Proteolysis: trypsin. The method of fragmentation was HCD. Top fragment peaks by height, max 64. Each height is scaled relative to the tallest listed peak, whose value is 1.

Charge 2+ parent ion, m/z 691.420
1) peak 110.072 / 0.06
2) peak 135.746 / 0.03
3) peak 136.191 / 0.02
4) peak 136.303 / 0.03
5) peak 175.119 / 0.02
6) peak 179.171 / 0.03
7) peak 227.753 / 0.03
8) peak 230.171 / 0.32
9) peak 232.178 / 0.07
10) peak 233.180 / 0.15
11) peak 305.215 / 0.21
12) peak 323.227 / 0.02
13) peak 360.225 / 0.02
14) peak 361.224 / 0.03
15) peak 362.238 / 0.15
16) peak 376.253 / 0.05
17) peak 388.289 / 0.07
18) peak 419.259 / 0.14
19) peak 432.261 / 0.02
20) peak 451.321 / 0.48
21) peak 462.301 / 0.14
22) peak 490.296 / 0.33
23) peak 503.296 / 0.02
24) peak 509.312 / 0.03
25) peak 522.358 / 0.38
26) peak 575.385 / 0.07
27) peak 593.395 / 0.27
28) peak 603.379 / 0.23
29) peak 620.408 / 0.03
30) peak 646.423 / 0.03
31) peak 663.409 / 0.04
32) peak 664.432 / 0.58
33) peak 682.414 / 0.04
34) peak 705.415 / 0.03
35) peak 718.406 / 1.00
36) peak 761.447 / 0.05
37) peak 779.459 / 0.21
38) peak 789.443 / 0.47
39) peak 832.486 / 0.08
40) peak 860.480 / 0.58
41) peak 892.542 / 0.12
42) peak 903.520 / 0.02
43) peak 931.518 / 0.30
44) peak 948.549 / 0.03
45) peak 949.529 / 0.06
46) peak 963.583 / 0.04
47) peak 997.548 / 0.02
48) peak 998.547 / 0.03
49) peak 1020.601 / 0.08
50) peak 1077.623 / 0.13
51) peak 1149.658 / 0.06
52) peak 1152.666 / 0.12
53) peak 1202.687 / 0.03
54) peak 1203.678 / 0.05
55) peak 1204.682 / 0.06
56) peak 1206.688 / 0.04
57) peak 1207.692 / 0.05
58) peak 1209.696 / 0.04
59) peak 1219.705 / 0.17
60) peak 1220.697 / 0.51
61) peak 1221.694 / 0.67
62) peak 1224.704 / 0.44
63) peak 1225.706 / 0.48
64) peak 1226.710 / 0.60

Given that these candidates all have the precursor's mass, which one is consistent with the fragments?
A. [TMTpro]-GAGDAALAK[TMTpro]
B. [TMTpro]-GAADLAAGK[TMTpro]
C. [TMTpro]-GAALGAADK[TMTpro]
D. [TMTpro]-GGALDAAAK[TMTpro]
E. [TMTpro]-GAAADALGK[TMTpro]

D

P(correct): 99%
Annotated peaks: 451.321 -> y1, 522.358 -> y2, 593.395 -> y3, 664.432 -> y4, 779.459 -> y5, 892.542 -> y6, 963.583 -> y7, 1020.601 -> y8, 362.238 -> b1, 419.259 -> b2, 490.296 -> b3, 603.379 -> b4, 718.406 -> b5, 789.443 -> b6, 860.480 -> b7, 931.518 -> b8, 575.385 -> y3-H2O, 646.423 -> y4-H2O, 761.447 -> y5-H2O, 462.301 -> a3, 832.486 -> a7, 903.520 -> a8, 682.414 -> precursor-H2O^2+, 305.215 -> intact tag